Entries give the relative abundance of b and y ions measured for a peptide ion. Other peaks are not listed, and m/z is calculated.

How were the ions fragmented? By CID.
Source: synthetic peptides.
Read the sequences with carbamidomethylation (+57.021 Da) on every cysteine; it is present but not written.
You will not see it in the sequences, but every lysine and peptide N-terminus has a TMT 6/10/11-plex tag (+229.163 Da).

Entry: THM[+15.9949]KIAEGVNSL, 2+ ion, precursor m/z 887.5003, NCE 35
331.218 6 b1
333.177 1 y3
468.277 7 b2
489.267 3 y5
578.849 14 b6^2
580.348 1 y9^2
615.312 4 b3
618.309 5 y6
643.371 56 b7^2
671.881 33 b8^2
689.346 63 y7
721.416 63 b9^2
722.395 27 y11^2
778.437 79 b10^2
802.430 100 y8
821.953 20 b11^2
972.570 18 b4
1085.654 13 b5
1156.691 8 b6
1159.688 7 y9
1285.734 5 b7
1306.724 5 y10
1342.755 1 b8
1441.824 3 b9
1443.783 4 y11
1555.867 3 b10

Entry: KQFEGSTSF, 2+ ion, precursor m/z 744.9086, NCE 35
253.118 2 y2
441.198 3 y4
496.302 51 b4^2
498.219 2 y5
524.813 24 b5^2
568.329 59 b6^2
587.428 22 b1
618.853 61 b7^2
627.262 3 y6
662.369 100 b8^2
715.487 13 b2
774.330 5 y7
862.555 9 b3
902.389 2 y8
991.598 12 b4
1048.619 4 b5
1135.651 6 b6
1236.699 2 b7

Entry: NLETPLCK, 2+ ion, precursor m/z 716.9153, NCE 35
344.213 31 b1
376.276 15 y1
457.297 24 b2
536.306 19 y2
586.340 77 b3
649.390 6 y3
687.387 60 b4
746.443 100 y4
847.491 68 y5
897.524 11 b6
976.534 35 y6
1057.555 8 b7
1089.618 26 y7